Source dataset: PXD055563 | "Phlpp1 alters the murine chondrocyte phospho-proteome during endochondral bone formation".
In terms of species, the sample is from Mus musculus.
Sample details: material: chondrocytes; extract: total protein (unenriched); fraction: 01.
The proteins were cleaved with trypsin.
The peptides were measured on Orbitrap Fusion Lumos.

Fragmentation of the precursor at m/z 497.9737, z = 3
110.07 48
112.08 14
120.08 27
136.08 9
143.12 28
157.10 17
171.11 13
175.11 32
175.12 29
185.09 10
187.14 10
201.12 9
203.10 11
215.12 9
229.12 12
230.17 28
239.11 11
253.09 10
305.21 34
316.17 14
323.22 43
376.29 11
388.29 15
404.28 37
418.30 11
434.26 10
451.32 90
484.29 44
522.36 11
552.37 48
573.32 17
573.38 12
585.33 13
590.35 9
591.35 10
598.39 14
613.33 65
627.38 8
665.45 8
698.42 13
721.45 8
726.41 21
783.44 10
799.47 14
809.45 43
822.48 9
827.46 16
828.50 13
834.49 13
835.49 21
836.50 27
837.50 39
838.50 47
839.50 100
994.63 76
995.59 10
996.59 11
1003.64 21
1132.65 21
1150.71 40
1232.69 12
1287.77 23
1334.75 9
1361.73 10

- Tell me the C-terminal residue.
  Lysine (K).

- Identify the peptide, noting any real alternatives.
  RVLDELTLTK[TMTpro]
Confidence: 0.99

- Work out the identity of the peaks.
  451.32  y1
613.33  b5
552.37  y2
484.29  b4
809.45  b7-H2O
305.21  cleaved tag
120.08  b2-NH3++
726.41  b6
827.46  b7
799.47  a7
698.42  a6
585.33  a5
665.45  y3